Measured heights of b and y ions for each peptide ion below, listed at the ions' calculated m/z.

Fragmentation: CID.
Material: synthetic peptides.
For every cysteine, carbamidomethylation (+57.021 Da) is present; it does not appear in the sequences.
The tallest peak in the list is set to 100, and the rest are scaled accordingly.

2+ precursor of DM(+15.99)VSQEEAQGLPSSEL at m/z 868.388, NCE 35
261.145,"1" [y2]
263.070,"1" [b2]
348.177,"3" [y3]
362.138,"4" [b3]
435.209,"4" [y4]
449.170,"4" [b4]
532.261,"100" [y5]
577.229,"5" [b5]
645.345,"8" [y6]
702.367,"32" [y7]
706.271,"15" [b6]
830.425,"24" [y8]
835.314,"25" [b7]
901.463,"17" [y9]
906.351,"11" [b8]
1030.505,"14" [y10]
1034.410,"27" [b9]
1091.431,"5" [b10]
1159.548,"5" [y11]
1204.515,"94" [b11]
1287.606,"2" [y12]
1301.568,"1" [b12]
1374.638,"12" [y13]
1388.600,"3" [b13]
1473.707,"1" [y14]
1475.632,"2" [b14]
1604.674,"1" [b15]

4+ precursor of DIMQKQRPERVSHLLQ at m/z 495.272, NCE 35
147.076,"7" [y1]
229.118,"3" [b2]
260.160,"4" [y2]
284.840,"1" [y7^3+]
300.829,"1" [b7^3+]
308.660,"1" [b5^2+]
327.854,"1" [y8^3+]
333.180,"1" [b8^3+]
360.159,"1" [b3]
360.205,"1" [y9^3+]
372.689,"1" [b6^2+]
373.245,"1" [y3]
412.239,"1" [y10^3+]
426.756,"1" [y7^2+]
428.228,"1" [b10^3+]
450.740,"2" [b7^2+]
461.250,"1" [b11^3+]
488.217,"3" [b4]
490.261,"1" [b12^3+]
491.277,"1" [y8^2+]
499.266,"1" [b8^2+]
535.947,"24" [b13^3+]
540.309,"2" [y13^3+]
573.642,"100" [b14^3+]
583.990,"26" [y14^3+]
597.336,"1" [y5]
616.312,"2" [b5]
617.854,"4" [y10^2+]
621.684,"1" [y15^3+]
641.838,"9" [b10^2+]
691.372,"1" [b11^2+]
696.404,"1" [y6]
744.371,"1" [b6]
745.931,"5" [y12^2+]
803.418,"22" [b13^2+]
809.960,"1" [y13^2+]
852.505,"1" [y7]
859.960,"19" [b14^2+]
900.472,"1" [b7]
916.502,"1" [b15^2+]
1126.567,"1" [b9]

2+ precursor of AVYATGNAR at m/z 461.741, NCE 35
171.113,"18" [b2]
175.119,"5" [y1]
209.114,"1" [y4^2+]
246.156,"2" [y2]
295.156,"1" [y6^2+]
334.176,"21" [b3]
360.199,"6" [y3]
376.688,"100" [y7^2+]
405.213,"33" [b4]
417.220,"60" [y4]
426.222,"2" [y8^2+]
506.261,"35" [b5]
518.268,"51" [y5]
563.282,"4" [b6]
589.305,"35" [y6]
677.325,"1" [b7]
748.362,"2" [b8]
752.369,"63" [y7]
851.437,"1" [y8]

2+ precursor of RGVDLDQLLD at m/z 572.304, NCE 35
214.130,"1" [b2]
247.129,"8" [y2]
271.158,"1" [b5^2+]
313.198,"1" [b3]
328.672,"1" [b6^2+]
360.213,"2" [y3]
392.701,"1" [b7^2+]
428.225,"1" [b4]
449.243,"29" [b8^2+]
488.271,"1" [y4]
505.785,"100" [b9^2+]
541.309,"3" [b5]
603.298,"1" [y5]
656.336,"1" [b6]
716.383,"1" [y6]
784.395,"6" [b7]
831.409,"1" [y7]
897.479,"33" [b8]
930.478,"1" [y8]
1010.563,"1" [b9]

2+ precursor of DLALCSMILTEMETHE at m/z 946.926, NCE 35
285.119,"2" [y2]
300.155,"9" [b3]
386.167,"7" [y3]
413.239,"12" [b4]
495.216,"2" [y8^2+]
515.210,"13" [y4]
551.758,"1" [y9^2+]
573.270,"9" [b5]
617.278,"6" [y10^2+]
646.250,"44" [y5]
660.302,"12" [b6]
740.809,"9" [y12^2+]
775.293,"46" [y6]
791.343,"40" [b7]
797.352,"33" [y13^2+]
832.870,"28" [y14^2+]
873.399,"62" [b15^2+]
876.340,"100" [y7]
889.412,"16" [y15^2+]
904.427,"55" [b8]

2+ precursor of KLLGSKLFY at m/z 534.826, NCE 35
182.081,"9" [y1]
242.186,"12" [b2]
314.213,"1" [b6^2+]
329.150,"28" [y2]
329.184,"28" [y5^2+]
355.270,"14" [b3]
412.292,"5" [b4]
414.237,"1" [y7^2+]
442.234,"1" [y3]
444.289,"72" [b8^2+]
470.779,"1" [y8^2+]
499.324,"18" [b5]
570.329,"5" [y4]
627.419,"17" [b6]
657.361,"6" [y5]
714.382,"43" [y6]
740.503,"25" [b7]
827.466,"100" [y7]
887.571,"19" [b8]
940.550,"61" [y8]

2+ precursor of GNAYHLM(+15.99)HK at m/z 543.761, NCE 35
172.072,"3" [b2]
243.109,"17" [b3]
272.119,"12" [b5^2+]
284.172,"79" [y2]
341.179,"13" [y5^2+]
402.179,"9" [b7^2+]
406.172,"5" [b4]
422.710,"11" [y6^2+]
431.207,"40" [y3]
458.229,"98" [y7^2+]
515.250,"87" [y8^2+]
544.291,"1" [y4]
656.315,"23" [b6]
681.350,"10" [y5]
803.350,"100" [b7]
844.413,"18" [y6]
915.451,"3" [y7]
940.409,"20" [b8]

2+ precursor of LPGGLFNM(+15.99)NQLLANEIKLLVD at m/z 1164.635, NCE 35
325.187,"1" [b4]
346.197,"1" [y3]
438.271,"5" [b5]
459.281,"4" [y4]
564.337,"5" [y10^2+]
585.340,"12" [b6]
587.376,"31" [y5]
699.382,"11" [b7]
700.460,"25" [y6]
741.930,"8" [y13^2+]
815.448,"100" [y14^2+]
829.503,"29" [y7]
846.418,"12" [b8]
872.469,"17" [y15^2+]
935.498,"30" [b17^2+]
943.546,"50" [y8]
960.461,"41" [b9]
992.040,"71" [b18^2+]
1014.583,"42" [y9]
1031.056,"19" [y18^2+]
1048.582,"73" [b19^2+]
1059.567,"24" [y19^2+]
1088.519,"44" [b10]
1098.116,"36" [b20^2+]
1108.093,"70" [y20^2+]
1127.667,"68" [y10]
1201.603,"92" [b11]
1240.751,"16" [y11]
1314.688,"81" [b12]
1368.810,"26" [y12]
1385.725,"48" [b13]
1482.853,"22" [y13]
1499.767,"19" [b14]
1628.810,"42" [b15]
1629.888,"64" [y14]
1741.894,"51" [b16]
1743.931,"35" [y15]
1869.989,"4" [b17]
1890.999,"8" [y16]

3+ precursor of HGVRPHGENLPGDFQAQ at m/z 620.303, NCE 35
195.088,"1" [b2]
218.114,"6" [y2]
225.632,"1" [b4^2+]
274.159,"1" [b5^2+]
294.156,"1" [b3]
342.688,"1" [b6^2+]
346.172,"1" [y3]
371.199,"1" [b7^2+]
435.720,"1" [b8^2+]
450.257,"1" [b4]
492.742,"1" [b9^2+]
493.241,"4" [y4]
547.310,"1" [b5]
549.284,"45" [b10^2+]
597.810,"2" [b11^2+]
626.321,"1" [b12^2+]
656.799,"1" [y12^2+]
665.289,"1" [y6]
683.834,"23" [b13^2+]
684.369,"23" [b6]
705.326,"1" [y13^2+]
741.390,"1" [b7]
757.368,"19" [b14^2+]
762.342,"11" [y7]
783.376,"1" [y14^2+]
821.398,"92" [b15^2+]
832.911,"1" [y15^2+]
856.916,"100" [b16^2+]
861.421,"1" [y16^2+]
870.433,"1" [b8]
875.426,"1" [y8]
984.476,"1" [b9]
989.469,"1" [y9]
1097.560,"1" [b10]
1118.511,"1" [y10]
1175.533,"1" [y11]
1194.613,"1" [b11]
1366.661,"1" [b13]

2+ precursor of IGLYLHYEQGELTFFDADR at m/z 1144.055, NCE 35
361.183,"10" [y3]
447.260,"4" [b4]
476.210,"6" [y4]
557.264,"1" [y9^2+]
559.287,"1" [b9^2+]
560.344,"4" [b5]
623.278,"12" [y5]
652.320,"5" [b11^2+]
697.403,"33" [b6]
708.862,"1" [b12^2+]
714.326,"1" [y12^2+]
759.385,"2" [b13^2+]
770.347,"23" [y6]
860.466,"32" [b7]
864.387,"46" [y14^2+]
871.394,"32" [y7]
906.454,"2" [b15^2+]
920.929,"15" [y15^2+]
984.479,"25" [y8]
989.509,"24" [b8]
999.486,"1" [b17^2+]
1002.460,"19" [y16^2+]
1059.002,"12" [y17^2+]
1087.513,"19" [y18^2+]
1113.521,"15" [y9]
1117.568,"25" [b9]
1170.543,"42" [y10]
1174.589,"6" [b10]
1298.601,"26" [y11]
1303.632,"15" [b11]
1416.716,"25" [b12]
1427.644,"70" [y12]
1517.763,"9" [b13]
1590.707,"100" [y13]
1664.832,"7" [b14]
1727.766,"56" [y14]
1811.900,"9" [b15]
1840.850,"8" [y15]
1926.927,"16" [b16]
1997.964,"3" [b17]

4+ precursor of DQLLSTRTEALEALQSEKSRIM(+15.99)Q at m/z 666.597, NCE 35
244.093,"16" [b2]
260.146,"1" [y6^3+]
282.152,"1" [y4^2+]
294.112,"1" [y2]
303.160,"1" [y7^3+]
332.171,"1" [y8^3+]
357.177,"13" [b3]
374.857,"1" [y9^3+]
407.196,"2" [y3]
407.725,"2" [b7^2+]
412.552,"1" [y10^3+]
436.231,"1" [y11^3+]
454.237,"1" [y7^2+]
458.248,"2" [b8^2+]
470.261,"6" [b4]
497.753,"2" [y8^2+]
516.940,"3" [y13^3+]
522.770,"3" [b9^2+]
540.619,"3" [y14^3+]
557.293,"3" [b5]
558.288,"6" [b10^2+]
561.782,"2" [y9^2+]
563.297,"1" [y4]
583.633,"1" [y15^3+]
614.830,"7" [b11^2+]
617.316,"3" [y16^3+]
618.324,"7" [y10^2+]
650.329,"3" [y5]
653.843,"11" [y11^2+]
658.341,"6" [b6]
701.031,"1" [b19^3+]
703.032,"15" [y18^3+]
714.870,"2" [b13^2+]
718.364,"26" [y12^2+]
769.737,"100" [y20^3+]
771.412,"4" [b14^2+]
774.906,"14" [y13^2+]
778.424,"1" [y6]
810.425,"12" [y14^2+]
814.442,"2" [b7]
835.441,"1" [b15^2+]
839.771,"10" [b22^3+]
874.946,"3" [y15^2+]
878.957,"1" [b16^2+]
907.467,"1" [y7]
915.489,"1" [b8]
925.470,"19" [y16^2+]
943.479,"1" [b17^2+]
994.499,"1" [y8]
1003.520,"1" [y17^2+]
1007.526,"1" [b18^2+]
1044.532,"1" [b9]
1097.560,"1" [y19^2+]
1115.569,"2" [b10]
1122.557,"1" [y9]
1185.635,"2" [b21^2+]
1210.644,"1" [y21^2+]
1228.653,"1" [b11]
1235.641,"1" [y10]